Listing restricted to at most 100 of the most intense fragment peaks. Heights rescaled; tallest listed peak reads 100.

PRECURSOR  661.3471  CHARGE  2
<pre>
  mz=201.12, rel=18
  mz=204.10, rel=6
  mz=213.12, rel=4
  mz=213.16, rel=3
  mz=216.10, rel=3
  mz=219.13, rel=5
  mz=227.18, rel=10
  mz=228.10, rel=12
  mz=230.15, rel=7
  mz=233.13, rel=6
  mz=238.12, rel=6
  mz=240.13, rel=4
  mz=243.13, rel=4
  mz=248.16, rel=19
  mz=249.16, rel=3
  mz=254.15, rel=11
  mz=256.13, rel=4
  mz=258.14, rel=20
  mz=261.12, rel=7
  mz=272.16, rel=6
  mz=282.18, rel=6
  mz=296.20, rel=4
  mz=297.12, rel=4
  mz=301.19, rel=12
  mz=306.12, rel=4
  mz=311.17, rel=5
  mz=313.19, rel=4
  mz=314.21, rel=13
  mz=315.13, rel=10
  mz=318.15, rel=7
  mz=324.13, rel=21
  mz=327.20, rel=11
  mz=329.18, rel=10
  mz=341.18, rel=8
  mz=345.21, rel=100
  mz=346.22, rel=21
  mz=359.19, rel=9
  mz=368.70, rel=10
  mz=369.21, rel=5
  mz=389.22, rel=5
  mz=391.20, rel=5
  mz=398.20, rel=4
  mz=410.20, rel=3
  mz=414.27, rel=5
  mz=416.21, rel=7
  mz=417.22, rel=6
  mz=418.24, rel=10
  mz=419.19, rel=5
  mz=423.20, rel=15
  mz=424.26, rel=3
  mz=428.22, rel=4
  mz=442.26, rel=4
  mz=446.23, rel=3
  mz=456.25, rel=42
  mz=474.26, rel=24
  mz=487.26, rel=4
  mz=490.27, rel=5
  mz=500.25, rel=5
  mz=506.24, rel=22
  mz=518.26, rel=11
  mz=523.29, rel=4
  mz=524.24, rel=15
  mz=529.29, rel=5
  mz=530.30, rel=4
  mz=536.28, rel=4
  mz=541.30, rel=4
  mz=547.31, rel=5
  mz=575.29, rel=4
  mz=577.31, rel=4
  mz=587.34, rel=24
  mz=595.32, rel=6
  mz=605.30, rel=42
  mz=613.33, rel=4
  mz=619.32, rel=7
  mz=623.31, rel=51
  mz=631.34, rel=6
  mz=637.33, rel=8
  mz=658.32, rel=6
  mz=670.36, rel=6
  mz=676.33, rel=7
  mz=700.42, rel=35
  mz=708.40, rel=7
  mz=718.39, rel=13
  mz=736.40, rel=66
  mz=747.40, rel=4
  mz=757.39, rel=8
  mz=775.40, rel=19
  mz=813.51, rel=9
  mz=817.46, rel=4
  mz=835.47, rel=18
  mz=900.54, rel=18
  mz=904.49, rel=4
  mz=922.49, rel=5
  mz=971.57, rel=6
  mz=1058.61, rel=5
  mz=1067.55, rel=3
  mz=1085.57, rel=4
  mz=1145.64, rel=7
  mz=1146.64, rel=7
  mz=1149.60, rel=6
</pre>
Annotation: [(219.13, "y2 +LS"), (547.31, "y6"), (258.14, "b3 +TGV"), (359.19, "b4 +T"), (416.21, "b5 +G"), (676.33, "b7 +PY"), (775.40, "b8 +V"), (201.12, "y2-H2O"), (529.29, "y6-H2O"), (1145.64, "y12-H2O"), (240.13, "b3-H2O"), (341.18, "b4-H2O"), (398.20, "b5-H2O"), (658.32, "b7-H2O"), (757.39, "b8-H2O"), (1085.57, "b12-H2O"), (230.15, "a3"), (747.40, "a8"), (1146.64, "y12-H2O isotope")]
Top hit: TGVTGPYVLGTGLS
Probability: 65%
Next best: something else (35%)

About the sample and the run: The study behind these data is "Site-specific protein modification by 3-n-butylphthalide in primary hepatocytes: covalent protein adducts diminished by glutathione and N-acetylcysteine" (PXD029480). Taxonomy: Rattus norvegicus. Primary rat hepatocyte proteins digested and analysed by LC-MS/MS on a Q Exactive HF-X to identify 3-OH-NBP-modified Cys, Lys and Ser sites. Cleavage enzyme: trypsin. Instrument: Q Exactive HF-X.